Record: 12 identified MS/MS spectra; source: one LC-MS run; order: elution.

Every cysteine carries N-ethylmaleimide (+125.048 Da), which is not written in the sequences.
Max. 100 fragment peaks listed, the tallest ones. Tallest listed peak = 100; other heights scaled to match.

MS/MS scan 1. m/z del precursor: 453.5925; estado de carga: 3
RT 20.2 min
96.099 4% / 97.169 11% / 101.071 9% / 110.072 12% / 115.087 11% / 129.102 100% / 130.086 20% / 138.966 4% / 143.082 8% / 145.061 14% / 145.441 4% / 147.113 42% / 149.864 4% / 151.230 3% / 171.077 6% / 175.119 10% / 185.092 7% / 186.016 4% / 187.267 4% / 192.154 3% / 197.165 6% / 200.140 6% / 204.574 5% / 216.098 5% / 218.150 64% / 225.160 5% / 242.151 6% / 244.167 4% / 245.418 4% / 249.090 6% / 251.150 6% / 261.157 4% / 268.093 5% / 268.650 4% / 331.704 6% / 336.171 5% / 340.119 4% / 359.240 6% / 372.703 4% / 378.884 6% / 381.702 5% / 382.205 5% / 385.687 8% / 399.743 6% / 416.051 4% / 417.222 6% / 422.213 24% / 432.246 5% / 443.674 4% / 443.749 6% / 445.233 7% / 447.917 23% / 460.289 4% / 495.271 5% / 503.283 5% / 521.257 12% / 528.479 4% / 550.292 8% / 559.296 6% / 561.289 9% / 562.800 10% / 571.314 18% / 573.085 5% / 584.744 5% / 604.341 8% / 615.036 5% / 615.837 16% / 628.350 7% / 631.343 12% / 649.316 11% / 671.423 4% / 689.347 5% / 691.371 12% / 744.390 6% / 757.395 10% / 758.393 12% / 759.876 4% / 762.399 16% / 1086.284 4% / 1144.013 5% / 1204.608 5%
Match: KLQATKQEVDAK (0.99)
Labelled peaks:
101.071 Imm-Q
129.102 y1-H2O
130.086 y1-NH3
147.113 y1
200.140 y2-H2O
218.150 y2
225.160 b2-NH3
336.171 y6-H2O^2
399.743 b7^2
432.246 y4
447.917 prec-NH3^3
495.271 y9^2
550.292 y10-H2O^2
559.296 y10^2
561.289 y5
562.800 b10-NH3^2
571.314 b10^2
615.837 y11^2
689.347 y6

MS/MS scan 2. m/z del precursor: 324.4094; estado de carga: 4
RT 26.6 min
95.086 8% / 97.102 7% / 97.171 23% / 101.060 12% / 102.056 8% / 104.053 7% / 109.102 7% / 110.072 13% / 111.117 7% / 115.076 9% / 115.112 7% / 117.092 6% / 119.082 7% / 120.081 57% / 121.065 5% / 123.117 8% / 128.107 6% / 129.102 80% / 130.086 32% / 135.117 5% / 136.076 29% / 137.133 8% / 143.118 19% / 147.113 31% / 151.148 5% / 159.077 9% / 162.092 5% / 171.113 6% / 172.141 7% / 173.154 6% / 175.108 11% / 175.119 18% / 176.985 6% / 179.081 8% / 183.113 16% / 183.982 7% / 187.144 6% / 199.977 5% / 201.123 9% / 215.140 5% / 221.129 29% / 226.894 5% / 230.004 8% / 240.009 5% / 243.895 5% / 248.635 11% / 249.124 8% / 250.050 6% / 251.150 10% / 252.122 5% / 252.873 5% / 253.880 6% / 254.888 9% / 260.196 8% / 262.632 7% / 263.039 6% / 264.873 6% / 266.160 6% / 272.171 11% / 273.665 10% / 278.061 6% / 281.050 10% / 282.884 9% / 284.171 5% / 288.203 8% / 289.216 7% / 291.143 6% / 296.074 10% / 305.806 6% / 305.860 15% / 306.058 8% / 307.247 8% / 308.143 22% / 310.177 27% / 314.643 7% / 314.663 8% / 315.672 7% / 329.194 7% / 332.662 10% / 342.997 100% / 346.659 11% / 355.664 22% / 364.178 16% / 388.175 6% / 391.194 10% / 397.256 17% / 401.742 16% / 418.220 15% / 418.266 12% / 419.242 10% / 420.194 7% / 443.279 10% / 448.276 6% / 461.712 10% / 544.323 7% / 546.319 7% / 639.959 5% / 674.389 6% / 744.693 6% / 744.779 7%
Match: TREHGEQFYK (0.99)
Labelled peaks:
102.056 Imm-E
110.072 Imm-H
120.081 Imm-F
129.102 y1-H2O
130.086 y1-NH3
136.076 Imm-Y
147.113 y1
262.632 b4^2
291.143 b5^2
310.177 y2
346.659 b6-H2O^2
355.664 b6^2

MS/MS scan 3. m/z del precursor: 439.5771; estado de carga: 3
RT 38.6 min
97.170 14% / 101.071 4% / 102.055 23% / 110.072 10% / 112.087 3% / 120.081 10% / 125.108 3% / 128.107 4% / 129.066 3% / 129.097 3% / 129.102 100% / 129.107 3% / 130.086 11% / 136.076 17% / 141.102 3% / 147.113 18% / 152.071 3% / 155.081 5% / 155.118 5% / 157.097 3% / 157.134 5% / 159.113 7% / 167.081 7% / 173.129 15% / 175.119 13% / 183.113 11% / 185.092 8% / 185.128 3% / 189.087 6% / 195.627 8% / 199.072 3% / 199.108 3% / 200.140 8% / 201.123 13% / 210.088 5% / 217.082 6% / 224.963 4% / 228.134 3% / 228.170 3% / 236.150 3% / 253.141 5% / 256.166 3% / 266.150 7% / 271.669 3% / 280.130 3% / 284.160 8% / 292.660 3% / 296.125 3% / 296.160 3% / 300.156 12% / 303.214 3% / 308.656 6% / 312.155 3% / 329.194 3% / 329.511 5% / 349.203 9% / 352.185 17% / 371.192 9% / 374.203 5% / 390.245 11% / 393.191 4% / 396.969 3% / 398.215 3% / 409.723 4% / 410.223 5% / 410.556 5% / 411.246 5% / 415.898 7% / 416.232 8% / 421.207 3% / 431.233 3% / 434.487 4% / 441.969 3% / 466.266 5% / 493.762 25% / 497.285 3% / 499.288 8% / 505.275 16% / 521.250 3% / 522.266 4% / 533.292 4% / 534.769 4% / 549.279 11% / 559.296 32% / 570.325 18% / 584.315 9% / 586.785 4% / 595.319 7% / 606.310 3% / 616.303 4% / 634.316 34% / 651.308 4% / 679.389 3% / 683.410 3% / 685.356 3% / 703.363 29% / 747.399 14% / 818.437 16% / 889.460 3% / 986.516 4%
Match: AKADIAIEDSKR (0.99)
Labelled peaks:
102.055 Imm-E
112.087 Imm-R-NH3
175.119 y1
183.113 b2-NH3
185.092 b4-NH3^2
195.627 y3^2
200.140 b2
253.141 y4^2
300.156 int(ADI)
303.214 y2
308.656 y5-H2O^2
371.192 int(ADIA)
374.203 y6^2
390.245 y3
398.215 b8-NH3^2
409.723 y7^2
415.898 y11^3
416.232 y11^3+i
466.266 y8^2
499.288 b5
505.275 y4
559.296 y10^2
570.325 b6
616.303 y5-H2O
634.316 y5
683.410 b7
747.399 y6
818.437 y7
Likely also present: LSEPSVPAHHNK/3 at m/z 439.23, with y1 147.113, b2 201.123, y5 606.310, y6 703.363, y8 889.460, y9 986.516

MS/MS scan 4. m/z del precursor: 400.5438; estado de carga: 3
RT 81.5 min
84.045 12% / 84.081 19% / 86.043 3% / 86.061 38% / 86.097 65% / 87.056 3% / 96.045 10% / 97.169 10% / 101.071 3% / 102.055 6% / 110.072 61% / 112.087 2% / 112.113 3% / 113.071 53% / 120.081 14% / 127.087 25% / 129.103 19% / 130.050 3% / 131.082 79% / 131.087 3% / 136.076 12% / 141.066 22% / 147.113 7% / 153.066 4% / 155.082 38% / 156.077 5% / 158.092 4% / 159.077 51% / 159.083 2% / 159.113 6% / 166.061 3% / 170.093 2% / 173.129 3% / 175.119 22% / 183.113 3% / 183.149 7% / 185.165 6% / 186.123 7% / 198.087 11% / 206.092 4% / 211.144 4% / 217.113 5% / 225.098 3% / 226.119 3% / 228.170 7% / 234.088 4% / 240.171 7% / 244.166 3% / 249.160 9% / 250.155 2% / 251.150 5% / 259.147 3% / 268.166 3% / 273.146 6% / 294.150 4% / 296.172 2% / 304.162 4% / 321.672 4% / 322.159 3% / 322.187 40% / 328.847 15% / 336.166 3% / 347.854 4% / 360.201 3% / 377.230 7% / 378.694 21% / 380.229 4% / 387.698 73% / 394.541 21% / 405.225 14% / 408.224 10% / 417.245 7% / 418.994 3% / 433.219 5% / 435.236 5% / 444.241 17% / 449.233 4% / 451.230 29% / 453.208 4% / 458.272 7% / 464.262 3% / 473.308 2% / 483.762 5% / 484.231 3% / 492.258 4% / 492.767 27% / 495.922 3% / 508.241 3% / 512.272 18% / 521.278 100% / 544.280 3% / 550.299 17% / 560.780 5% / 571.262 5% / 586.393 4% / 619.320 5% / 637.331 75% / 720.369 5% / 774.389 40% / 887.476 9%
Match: GTGPIHSVEFR (0.99)
Labelled peaks:
84.045 Imm-E-H2O
86.097 Imm-L/I
102.055 Imm-E
110.072 Imm-H
112.087 Imm-R-NH3
120.081 Imm-F
127.087 int(GP-CO)
131.082 a2
141.066 b2-H2O
155.082 int(GP)
158.092 y1-NH3
159.077 b2
175.119 y1
183.149 int(PI-CO)
198.087 b3-H2O
211.144 int(PI)
217.113 y3-H2O^2
225.098 int(HS)
226.119 y3^2
251.150 int(IH)
268.166 int(GPI)
273.146 b6-H2O^2
322.187 y2
328.847 y8^3
347.854 y9^3
378.694 y6-H2O^2
387.698 y6^2
394.541 prec-H2O^3
405.225 int(GPIH)
408.224 b5-H2O
433.219 y3-H2O
435.236 y7-H2O^2
444.241 y7^2
451.230 y3
453.208 int(HSVE)
483.762 y8-H2O^2
492.767 y8^2
512.272 y9-H2O^2
521.278 y9^2
550.299 y4
619.320 y5-H2O
637.331 y5
774.389 y6
887.476 y7

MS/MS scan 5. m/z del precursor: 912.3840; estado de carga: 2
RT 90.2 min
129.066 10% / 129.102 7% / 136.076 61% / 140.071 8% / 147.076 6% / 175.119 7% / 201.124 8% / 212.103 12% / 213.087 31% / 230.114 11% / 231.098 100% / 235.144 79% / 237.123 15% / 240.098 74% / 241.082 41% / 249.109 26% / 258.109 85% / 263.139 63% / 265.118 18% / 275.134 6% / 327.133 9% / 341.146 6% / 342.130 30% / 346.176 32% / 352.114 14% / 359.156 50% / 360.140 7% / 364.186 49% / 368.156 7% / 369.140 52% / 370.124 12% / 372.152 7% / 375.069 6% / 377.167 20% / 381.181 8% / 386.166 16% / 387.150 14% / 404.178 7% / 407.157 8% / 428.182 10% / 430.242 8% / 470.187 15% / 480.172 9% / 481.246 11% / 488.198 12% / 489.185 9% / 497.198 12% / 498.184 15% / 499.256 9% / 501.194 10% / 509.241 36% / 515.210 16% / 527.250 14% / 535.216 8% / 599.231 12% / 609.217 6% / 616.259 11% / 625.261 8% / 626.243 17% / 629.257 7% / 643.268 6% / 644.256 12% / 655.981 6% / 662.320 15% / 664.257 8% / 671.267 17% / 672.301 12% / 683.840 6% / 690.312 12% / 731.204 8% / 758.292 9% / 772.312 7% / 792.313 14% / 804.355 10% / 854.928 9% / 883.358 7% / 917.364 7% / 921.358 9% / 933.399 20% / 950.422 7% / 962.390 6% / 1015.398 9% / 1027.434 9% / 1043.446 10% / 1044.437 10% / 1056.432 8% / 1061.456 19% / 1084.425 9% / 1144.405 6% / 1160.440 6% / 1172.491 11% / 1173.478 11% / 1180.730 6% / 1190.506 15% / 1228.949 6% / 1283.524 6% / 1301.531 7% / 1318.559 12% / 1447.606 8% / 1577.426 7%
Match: YVTYYNEQEQEQET (0.99)
Labelled peaks:
136.076 Imm-Y
201.124 int(VT)
230.114 int(EQ-CO)
231.098 y2-H2O
235.144 a2
237.123 int(TY-CO)
240.098 int(EQ-H2O)
249.109 y2
258.109 int(EQ)
263.139 b2
265.118 int(TY)
327.133 int(YY)
346.176 b3-H2O
359.156 y3-H2O
360.140 y3-NH3
364.186 b3
368.156 int(QEQ-H2O)
369.140 int(EQE-H2O)
372.152 int(NEQ)
377.167 y3
386.166 int(QEQ)
387.150 int(EQE)
407.157 int(YNE)
428.182 int(TYY)
488.198 y4-H2O
489.185 y4-NH3
499.256 a4
501.194 int(NEQE)
509.241 b4-H2O
515.210 int(EQEQ)
527.250 b4
535.216 int(YNEQ)
616.259 y5-H2O
662.320 a5
672.301 b5-H2O
690.312 b5
804.355 b6
933.399 b7
1043.446 b8-H2O
1044.437 b8-NH3
1061.456 b8
1172.491 b9-H2O
1173.478 b9-NH3
1190.506 b9
1301.531 b10-NH3
1318.559 b10
1447.606 b11

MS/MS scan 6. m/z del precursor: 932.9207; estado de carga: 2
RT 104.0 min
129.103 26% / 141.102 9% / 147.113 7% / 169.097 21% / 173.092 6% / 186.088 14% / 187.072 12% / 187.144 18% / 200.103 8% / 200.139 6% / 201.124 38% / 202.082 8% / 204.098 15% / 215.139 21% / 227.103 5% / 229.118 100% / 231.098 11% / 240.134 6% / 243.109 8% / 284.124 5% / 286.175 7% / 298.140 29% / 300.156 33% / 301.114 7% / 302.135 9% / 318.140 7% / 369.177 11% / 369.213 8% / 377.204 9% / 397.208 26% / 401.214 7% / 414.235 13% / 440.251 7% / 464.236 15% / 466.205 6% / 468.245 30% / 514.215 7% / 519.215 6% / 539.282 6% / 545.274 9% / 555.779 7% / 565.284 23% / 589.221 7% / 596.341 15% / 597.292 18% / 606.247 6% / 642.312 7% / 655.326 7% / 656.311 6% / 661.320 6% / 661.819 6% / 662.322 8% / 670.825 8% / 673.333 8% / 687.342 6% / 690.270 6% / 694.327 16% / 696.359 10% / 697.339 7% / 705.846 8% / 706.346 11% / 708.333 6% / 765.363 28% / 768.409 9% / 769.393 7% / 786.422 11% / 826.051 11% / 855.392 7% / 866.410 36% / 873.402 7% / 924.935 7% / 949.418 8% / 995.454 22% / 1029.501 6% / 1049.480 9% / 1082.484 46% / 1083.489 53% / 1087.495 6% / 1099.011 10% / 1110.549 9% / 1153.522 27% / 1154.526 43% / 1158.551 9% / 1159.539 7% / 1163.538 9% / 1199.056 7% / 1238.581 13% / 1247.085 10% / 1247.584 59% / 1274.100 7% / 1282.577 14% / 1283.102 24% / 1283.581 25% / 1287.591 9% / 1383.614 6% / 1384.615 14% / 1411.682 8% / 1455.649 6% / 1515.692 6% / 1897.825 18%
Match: TLAQMQLNEETSNSNQG (0.99)
Labelled peaks:
186.088 y2-H2O
187.072 y2-NH3
187.144 a2
204.098 y2
215.139 b2
286.175 b3
301.114 y3-NH3
318.140 y3
397.208 b4-NH3
414.235 b4
519.215 y5
545.274 b5
589.221 y6-NH3
606.247 y6
655.326 b6-H2O
656.311 b6-NH3
673.333 b6
690.270 y7-NH3
768.409 b7-H2O
769.393 b7-NH3
786.422 b7
1029.501 b9
1158.551 b10

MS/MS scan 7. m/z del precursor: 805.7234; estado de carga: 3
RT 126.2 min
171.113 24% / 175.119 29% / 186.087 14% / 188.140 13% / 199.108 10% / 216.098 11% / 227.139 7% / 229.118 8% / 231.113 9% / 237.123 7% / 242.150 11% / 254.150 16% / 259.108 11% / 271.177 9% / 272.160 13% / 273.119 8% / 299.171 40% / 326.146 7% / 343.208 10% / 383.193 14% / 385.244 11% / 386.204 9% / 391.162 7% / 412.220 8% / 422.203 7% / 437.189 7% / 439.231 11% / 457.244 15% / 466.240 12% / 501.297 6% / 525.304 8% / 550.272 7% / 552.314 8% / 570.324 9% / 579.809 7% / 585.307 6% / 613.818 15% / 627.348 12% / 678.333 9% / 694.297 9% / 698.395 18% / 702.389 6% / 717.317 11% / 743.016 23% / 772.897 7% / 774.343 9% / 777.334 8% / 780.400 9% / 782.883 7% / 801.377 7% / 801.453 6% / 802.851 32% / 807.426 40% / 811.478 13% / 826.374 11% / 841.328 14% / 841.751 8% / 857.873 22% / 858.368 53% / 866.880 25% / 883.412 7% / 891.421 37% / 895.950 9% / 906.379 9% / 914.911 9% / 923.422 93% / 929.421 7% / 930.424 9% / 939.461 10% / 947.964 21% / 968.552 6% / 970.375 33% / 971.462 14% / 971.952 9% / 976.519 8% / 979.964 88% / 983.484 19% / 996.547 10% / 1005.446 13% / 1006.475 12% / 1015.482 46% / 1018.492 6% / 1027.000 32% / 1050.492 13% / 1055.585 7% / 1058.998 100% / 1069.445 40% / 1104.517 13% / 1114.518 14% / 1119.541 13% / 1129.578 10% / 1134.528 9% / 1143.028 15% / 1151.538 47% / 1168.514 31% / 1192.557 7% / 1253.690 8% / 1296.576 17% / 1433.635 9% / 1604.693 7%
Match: LGQSALLQGNHQVVEM(ox)CYQR (0.99)
Labelled peaks:
171.113 b2
175.119 y1
186.087 int(GQ)
216.098 int(QS)
229.118 int(VE)
242.150 int(LQ)
254.150 int(SAL-H2O)
271.177 a3
272.160 int(SAL)
273.119 int(GQS)
299.171 b3
385.244 int(SALL)
386.204 b4
437.189 int(QGNH)
439.231 b5-H2O
457.244 b5
466.240 y3
552.314 b6-H2O
570.324 b6
694.297 y4
717.317 y10^2
774.343 y11^2
777.334 y5-CH4SO
802.851 y12^2
841.328 y5
857.873 y13-H2O^2
858.368 y13-NH3^2
866.880 y13^2
891.421 y14-CH4SO^2
906.379 y6-CH4SO
914.911 y14-NH3^2
923.422 y14^2
947.964 y15-CH4SO^2
970.375 y6
979.964 y15^2
983.484 y16-CH4SO^2
1005.446 y7-CH4SO
1006.475 y16-H2O^2
1015.482 y16^2
1027.000 y17-CH4SO^2
1050.492 y17-NH3^2
1058.998 y17^2
1069.445 y7
1104.517 y8-CH4SO
1114.518 y18-NH3^2
1119.541 y19-CH4SO^2
1143.028 y19-NH3^2
1151.538 y19^2
1168.514 y8
1296.576 y9
1433.635 y10
1604.693 y12

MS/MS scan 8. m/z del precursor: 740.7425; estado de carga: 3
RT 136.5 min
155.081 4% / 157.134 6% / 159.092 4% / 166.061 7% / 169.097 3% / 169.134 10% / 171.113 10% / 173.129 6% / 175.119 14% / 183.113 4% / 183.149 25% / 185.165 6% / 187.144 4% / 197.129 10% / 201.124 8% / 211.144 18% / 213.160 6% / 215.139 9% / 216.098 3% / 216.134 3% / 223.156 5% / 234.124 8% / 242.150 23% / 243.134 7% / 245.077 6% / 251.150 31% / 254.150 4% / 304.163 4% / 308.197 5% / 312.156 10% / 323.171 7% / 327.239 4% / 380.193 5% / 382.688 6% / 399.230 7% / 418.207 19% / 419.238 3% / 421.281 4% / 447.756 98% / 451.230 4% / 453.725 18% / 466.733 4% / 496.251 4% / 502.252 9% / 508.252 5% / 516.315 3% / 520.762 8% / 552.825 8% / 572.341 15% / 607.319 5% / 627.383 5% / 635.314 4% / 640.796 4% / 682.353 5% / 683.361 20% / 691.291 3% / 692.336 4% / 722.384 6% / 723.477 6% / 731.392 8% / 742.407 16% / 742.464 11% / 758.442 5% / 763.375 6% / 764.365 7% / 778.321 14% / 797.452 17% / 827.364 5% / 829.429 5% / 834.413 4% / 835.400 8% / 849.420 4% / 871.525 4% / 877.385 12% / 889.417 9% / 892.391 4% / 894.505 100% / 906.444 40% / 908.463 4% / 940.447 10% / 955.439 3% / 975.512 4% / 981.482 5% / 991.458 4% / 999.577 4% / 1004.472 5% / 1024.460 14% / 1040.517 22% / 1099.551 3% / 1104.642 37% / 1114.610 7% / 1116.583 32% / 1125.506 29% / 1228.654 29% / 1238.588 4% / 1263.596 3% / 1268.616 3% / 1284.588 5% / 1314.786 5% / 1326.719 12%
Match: GPPQQQQAAPLPLPPQPAGSIK (0.90)
Labelled peaks:
155.081 b2
169.097 int(AP)
173.129 int(SI-CO)
183.113 int(SI-H2O)
183.149 int(PL-CO)
201.124 int(SI)
211.144 int(PL)
216.098 int(AGS)
234.124 b3-H2O
308.197 int(PLP)
323.171 int(PPQ)
380.193 b4
399.230 y8^2
421.281 int(PLPL)
447.756 y9^2
451.230 int(PPQQ)
508.252 b5
552.825 y11^2
572.341 y6
764.365 b7
797.452 y8
835.400 b8
889.417 b9-NH3
894.505 y9
906.444 b9
1099.551 b11-NH3
1104.642 y11
1116.583 b11
1314.786 y13
1326.719 b13

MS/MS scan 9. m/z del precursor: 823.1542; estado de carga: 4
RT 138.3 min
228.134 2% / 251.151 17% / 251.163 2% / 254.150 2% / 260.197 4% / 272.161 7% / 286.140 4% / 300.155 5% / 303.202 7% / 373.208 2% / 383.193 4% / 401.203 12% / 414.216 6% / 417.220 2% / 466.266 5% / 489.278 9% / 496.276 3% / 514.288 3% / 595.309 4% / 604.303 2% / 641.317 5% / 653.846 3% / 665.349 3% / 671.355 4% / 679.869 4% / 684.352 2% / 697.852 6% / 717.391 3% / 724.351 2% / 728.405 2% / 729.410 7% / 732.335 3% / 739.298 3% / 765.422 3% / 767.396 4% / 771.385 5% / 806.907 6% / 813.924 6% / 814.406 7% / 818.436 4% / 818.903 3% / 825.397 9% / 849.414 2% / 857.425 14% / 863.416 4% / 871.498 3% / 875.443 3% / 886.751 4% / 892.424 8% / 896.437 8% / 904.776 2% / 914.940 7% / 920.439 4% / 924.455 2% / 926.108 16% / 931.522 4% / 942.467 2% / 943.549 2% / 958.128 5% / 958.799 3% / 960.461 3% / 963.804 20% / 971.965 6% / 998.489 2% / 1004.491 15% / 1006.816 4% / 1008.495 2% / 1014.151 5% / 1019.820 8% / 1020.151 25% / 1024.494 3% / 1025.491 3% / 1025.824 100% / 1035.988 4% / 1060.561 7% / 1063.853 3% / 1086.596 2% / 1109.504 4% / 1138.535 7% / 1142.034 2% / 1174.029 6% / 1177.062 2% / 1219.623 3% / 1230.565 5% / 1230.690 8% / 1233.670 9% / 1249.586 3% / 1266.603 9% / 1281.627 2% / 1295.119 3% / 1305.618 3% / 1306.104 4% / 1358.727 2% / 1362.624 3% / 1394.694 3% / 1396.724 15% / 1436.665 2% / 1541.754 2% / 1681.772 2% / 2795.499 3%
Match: TIGELTSKIEM(ox)QNDTAFKQNQATEEYVGK (0.99)
Labelled peaks:
254.150 b3-H2O
272.161 b3
300.155 int(IGE)
303.202 y3
373.208 a4
383.193 b4-H2O
401.203 b4
466.266 y4
496.276 b5-H2O
514.288 b5
595.309 y5
684.352 b7-H2O
697.852 y12^2
724.351 y6
771.385 y13^2
806.907 y14^2
818.903 prec-NH3^4
825.397 y7
857.425 y15^2
863.416 y22^3
892.424 y23^3
896.437 y8
914.940 y16^2
926.108 y24^3
943.549 b9
963.804 y25^3
971.965 y17^2
1006.816 y26^3
1024.494 y9
1025.491 y9+i
1025.824 y27^3
1035.988 y18^2
1109.504 y19^2
1138.535 y10
1142.034 y20-CH4SO^2
1174.029 y20^2
1219.623 b11
1230.565 y21^2
1266.603 y11
1394.694 y12
1541.754 y13

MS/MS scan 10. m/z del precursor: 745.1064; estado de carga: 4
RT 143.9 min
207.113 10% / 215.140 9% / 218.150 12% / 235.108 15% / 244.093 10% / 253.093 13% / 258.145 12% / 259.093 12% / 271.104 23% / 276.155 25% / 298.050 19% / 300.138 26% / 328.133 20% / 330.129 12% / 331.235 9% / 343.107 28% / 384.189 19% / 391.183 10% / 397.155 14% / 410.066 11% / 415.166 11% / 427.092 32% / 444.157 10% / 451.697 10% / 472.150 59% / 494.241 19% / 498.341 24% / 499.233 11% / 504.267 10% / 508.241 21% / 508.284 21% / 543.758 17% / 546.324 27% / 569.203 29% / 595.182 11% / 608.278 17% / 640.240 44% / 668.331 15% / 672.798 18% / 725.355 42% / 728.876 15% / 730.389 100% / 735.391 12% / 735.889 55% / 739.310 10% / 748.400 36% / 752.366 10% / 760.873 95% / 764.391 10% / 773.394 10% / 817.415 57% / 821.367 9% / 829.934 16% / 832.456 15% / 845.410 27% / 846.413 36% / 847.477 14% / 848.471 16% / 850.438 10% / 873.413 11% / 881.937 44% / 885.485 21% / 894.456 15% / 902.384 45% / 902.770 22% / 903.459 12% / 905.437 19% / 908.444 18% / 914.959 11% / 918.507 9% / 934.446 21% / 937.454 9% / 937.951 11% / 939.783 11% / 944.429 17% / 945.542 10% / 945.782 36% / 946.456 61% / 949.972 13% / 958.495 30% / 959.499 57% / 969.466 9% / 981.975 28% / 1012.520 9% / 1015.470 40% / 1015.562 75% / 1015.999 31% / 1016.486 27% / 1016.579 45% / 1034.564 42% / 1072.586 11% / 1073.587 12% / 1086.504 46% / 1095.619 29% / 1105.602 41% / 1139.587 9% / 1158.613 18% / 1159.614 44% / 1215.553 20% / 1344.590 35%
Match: AAETERDELAEEIANNANKGSLM(ox)IDEK (0.99)
Labelled peaks:
258.145 y2-H2O
276.155 y2
330.129 int(AEE)
391.183 y3
451.697 b8^2
499.233 b9-H2O^2
504.267 y4
508.241 b9^2
543.758 b10^2
608.278 b11^2
668.331 y12^2
672.798 b12^2
725.355 y13^2
728.876 y14-CH4SO^2
752.366 y14-NH3^2
760.873 y14^2
764.391 y6
817.415 y15^2
873.413 y16-NH3^2
881.937 y16^2
902.384 b8
902.770 y24^3
908.444 y8
937.454 y17-H2O^2
937.951 y17-NH3^2
944.429 b26^3
945.782 y25^3
946.456 y17^2
949.972 y18-CH4SO^2
969.466 y26^3
981.975 y18^2
1015.470 b9
1086.504 b10
1215.553 b11
1344.590 b12

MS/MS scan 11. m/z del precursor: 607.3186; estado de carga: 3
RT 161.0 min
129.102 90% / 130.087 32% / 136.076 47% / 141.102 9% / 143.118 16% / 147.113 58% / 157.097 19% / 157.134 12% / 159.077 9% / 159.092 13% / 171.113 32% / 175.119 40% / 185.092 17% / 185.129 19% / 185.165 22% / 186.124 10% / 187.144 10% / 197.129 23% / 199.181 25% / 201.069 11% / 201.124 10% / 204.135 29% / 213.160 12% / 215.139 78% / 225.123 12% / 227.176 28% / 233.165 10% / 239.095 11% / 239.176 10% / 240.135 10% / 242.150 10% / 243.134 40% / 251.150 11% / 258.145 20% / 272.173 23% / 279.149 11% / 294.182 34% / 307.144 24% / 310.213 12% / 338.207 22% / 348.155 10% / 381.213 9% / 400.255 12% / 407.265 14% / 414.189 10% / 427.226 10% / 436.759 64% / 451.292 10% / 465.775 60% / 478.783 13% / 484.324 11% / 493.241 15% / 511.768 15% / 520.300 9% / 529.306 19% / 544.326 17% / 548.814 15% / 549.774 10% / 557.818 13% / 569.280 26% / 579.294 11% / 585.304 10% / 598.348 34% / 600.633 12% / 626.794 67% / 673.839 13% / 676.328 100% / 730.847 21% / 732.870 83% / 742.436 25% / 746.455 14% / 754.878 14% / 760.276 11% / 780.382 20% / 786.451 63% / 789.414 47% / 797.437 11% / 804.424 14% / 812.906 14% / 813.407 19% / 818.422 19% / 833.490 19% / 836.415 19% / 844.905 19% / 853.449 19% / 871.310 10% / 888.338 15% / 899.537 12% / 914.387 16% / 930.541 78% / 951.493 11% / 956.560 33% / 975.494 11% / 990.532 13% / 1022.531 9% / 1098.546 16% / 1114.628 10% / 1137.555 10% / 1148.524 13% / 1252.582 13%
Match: EIILVDDASERDFLGK (0.99)
Labelled peaks:
129.102 y1-H2O
130.087 y1-NH3
147.113 y1
186.124 y2-H2O
204.135 y2
215.139 a2
225.123 b2-H2O
243.134 b2
338.207 b3-H2O
451.292 b4-H2O
511.768 y9^2
569.280 y10^2
626.794 y11^2
676.328 y12^2
732.870 y13^2
789.414 y14^2
951.493 y8
1022.531 y9
1137.555 y10
1252.582 y11
Likely also present: VGTGILEHLFK/2 at m/z 607.35, with b2 157.097, b3 258.145, y2 294.182, y3 407.265, y4 544.326, y6 786.451, y7 899.537, y8 956.560, y10 1114.628

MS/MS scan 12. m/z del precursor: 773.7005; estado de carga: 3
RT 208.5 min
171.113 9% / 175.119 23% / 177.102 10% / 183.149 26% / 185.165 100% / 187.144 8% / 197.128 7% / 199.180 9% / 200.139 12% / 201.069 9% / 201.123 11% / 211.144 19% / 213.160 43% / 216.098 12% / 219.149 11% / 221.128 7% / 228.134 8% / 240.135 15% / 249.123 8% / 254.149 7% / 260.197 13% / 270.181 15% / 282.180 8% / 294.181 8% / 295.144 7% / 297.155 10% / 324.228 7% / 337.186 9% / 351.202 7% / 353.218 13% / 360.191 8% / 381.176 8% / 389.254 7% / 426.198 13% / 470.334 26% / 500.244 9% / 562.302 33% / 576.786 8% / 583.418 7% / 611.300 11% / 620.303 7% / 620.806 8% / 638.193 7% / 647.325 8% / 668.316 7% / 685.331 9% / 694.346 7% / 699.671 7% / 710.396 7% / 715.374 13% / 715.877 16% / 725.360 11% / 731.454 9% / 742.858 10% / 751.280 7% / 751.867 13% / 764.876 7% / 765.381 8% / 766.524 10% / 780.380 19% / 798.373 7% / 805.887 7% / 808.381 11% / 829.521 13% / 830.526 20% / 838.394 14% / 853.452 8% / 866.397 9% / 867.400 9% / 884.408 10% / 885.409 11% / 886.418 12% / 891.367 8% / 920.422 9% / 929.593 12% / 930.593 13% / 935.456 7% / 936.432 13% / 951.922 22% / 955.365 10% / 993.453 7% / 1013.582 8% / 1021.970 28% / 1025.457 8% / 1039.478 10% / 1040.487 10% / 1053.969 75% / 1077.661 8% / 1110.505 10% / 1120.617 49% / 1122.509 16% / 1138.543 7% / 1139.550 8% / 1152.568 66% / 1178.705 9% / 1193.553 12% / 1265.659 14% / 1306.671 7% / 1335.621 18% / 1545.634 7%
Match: VLGFCDFM(ox)LPSDKYPNGFK (0.99)
Labelled peaks:
185.165 a2
213.160 b2
270.181 b3
294.181 y2
351.202 y3
562.302 y5
576.786 y10^2
638.193 int(CDFM(ox))
725.360 y6
780.380 y13^2
853.452 y7
951.922 y15^2
993.453 y16-CH4SO^2
1021.970 y17-CH4SO^2
1025.457 y16^2
1053.969 y17^2
1110.505 y18^2
1152.568 y10
1265.659 y11

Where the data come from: Sample species: Drosophila melanogaster. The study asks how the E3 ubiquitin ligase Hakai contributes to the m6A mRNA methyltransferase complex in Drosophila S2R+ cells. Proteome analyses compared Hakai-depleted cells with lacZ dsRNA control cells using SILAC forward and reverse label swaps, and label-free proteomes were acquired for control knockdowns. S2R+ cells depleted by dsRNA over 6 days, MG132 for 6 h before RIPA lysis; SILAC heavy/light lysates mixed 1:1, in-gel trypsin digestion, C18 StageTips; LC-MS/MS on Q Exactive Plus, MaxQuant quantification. The sample: strain: S2R+; material: cells; genotype: control knockdown (lacZ dsRNA). Proteins were digested with trypsin. Fragmentation was carried out by HCD, with Q Exactive Plus as the instrument.